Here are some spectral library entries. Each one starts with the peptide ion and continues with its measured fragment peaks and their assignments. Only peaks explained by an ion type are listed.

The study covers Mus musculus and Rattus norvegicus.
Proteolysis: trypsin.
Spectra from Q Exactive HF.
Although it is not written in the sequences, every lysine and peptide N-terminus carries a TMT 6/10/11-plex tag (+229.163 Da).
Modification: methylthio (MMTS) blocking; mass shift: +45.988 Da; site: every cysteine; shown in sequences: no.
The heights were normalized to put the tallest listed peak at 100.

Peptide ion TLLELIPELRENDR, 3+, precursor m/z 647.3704
1) 112.0865=9 immonium R-17
2) 158.0911=9 y1-17
3) 175.1180=93 y1
4) 199.1065=27 int(PE-28)
5) 199.1793=18 int(LL-28)
6) 215.1377=25 int(LE-28)
7) 225.1226=5 int(LE-18)
8) 227.1011=62 int(PE)
9) 227.1738=11 int(LL)
10) 230.1687=67 tag ion
11) 243.1320=25 int(LE)
12) 303.2211=24 a1
13) 331.2157=67 b1
14) 340.1849=10 int(IPE)
15) 401.7090=71 y6(2+)
16) 416.3037=19 a2
17) 444.2996=76 b2
18) 506.2432=24 y8-17(2+)
19) 514.7593=6 y8(2+)
20) 529.3877=9 a3
21) 533.2261=8 y4
22) 557.3825=49 b3
23) 641.3641=27 prec-18(3+)
24) 658.4299=20 a4
25) 686.4244=100 b4
26) 748.9033=11 y12(2+)
27) 785.3881=7 y6-17
28) 799.5087=56 b5
29) 883.4933=70 b13(2+)
30) 912.5937=27 b6
31) 1011.4783=32 y8-17
32) 1138.6769=8 b8
Confidence in the match: 0.99